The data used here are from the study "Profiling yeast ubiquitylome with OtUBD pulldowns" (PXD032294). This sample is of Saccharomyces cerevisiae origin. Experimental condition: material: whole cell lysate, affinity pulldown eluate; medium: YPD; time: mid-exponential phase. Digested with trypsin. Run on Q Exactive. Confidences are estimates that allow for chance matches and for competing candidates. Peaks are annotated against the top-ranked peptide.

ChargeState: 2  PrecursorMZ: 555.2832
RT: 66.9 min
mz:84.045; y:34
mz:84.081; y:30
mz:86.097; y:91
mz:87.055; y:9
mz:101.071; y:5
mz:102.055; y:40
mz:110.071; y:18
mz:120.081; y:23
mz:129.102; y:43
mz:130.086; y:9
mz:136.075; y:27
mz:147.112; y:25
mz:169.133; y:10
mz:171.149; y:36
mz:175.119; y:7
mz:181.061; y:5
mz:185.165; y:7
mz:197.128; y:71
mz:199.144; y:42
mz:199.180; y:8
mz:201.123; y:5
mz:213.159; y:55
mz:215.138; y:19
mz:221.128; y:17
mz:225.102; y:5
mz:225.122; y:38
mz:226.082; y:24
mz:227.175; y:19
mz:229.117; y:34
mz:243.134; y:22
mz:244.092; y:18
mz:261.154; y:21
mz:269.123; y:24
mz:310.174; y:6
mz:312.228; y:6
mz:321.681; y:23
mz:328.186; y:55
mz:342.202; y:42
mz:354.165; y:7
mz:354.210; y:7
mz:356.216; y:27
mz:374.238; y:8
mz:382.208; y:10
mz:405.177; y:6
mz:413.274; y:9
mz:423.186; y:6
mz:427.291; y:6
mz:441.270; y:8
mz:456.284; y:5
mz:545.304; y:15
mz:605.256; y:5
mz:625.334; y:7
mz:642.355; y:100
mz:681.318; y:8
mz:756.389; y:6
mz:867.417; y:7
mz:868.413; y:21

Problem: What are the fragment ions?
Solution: 147.11 is y1 | 261.15 is y2 | 374.24 is y3 | 545.30 is y5 | 642.36 is y6 | 321.68 is y6++ | 756.39 is y7 | 225.12 is b2 | 354.17 is b3 | 129.10 is y1-H2O | 130.09 is y1-NH3 | 625.33 is y6-NH3 | 867.42 is y8-H2O | 868.41 is y8-NH3 | 605.26 is b6-NH3 | 84.05 is a1 | 197.13 is a2 | 269.12 is int NPG | 382.21 is int PGNI | 84.08 is imm(K-NH3) | 86.10 is imm(L/I) | 87.06 is imm(N) | 101.07 is imm(Q) | 102.06 is imm(E)

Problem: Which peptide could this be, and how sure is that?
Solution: (pyro)-QLENPGNINK
Probability: 0.99

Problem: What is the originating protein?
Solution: General transcriptional corepressor CYC8 (CYC8, P14922), residues 411 to 420.

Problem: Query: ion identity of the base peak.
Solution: m/z 642.355 = y6; the last 6 residues (PGNINK), charge 1+.

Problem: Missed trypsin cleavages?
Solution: None.

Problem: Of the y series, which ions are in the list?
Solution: y1, y2, y3, y5, y6 and y7.